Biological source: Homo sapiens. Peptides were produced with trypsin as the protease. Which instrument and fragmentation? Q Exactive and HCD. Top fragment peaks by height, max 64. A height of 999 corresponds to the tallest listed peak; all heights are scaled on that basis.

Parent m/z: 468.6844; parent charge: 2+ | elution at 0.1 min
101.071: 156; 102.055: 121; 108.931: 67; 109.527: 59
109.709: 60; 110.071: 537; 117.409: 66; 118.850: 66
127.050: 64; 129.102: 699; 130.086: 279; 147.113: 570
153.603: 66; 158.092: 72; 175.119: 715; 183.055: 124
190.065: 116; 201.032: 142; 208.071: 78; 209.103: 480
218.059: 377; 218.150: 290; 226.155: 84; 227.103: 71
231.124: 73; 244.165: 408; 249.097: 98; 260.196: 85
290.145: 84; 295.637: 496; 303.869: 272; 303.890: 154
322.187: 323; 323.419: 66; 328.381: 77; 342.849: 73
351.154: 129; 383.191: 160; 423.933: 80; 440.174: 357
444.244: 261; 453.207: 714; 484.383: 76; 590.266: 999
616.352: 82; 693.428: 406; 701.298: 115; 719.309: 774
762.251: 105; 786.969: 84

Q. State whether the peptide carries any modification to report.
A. Yes. Present: carbamidomethylation on C2.

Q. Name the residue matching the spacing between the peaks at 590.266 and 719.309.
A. Between the peaks lies a gap of 129.043, matching glutamate (E), for which the residue mass is 129.043.

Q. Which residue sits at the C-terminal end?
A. Arginine, written R.

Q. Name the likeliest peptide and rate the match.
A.
1) GC(cam)EHYDR: firm, 99%

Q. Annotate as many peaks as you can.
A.
590.266  y4
719.309  y5
175.119  y1
453.207  y3
110.071  Imm-H
295.637  y4²⁺
218.059  b2
440.174  y6²⁺
351.154  y5-H2O²⁺
102.055  Imm-E
190.065  a2
701.298  y5-H2O
762.251  b6
290.145  y2
158.092  y1-NH3

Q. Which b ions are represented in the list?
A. b2 and b6.

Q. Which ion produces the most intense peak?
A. The ion observed at m/z 590.266 is y4. It represents the last 4 residues (HYDR), charge 1+.

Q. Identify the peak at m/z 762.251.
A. m/z 762.251 is assigned as b6, that is, the first 6 residues (GCEHYD), charge 1+.

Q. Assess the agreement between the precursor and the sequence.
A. The calculated m/z equals 468.6851; accordingly, the error equals -1.4 ppm.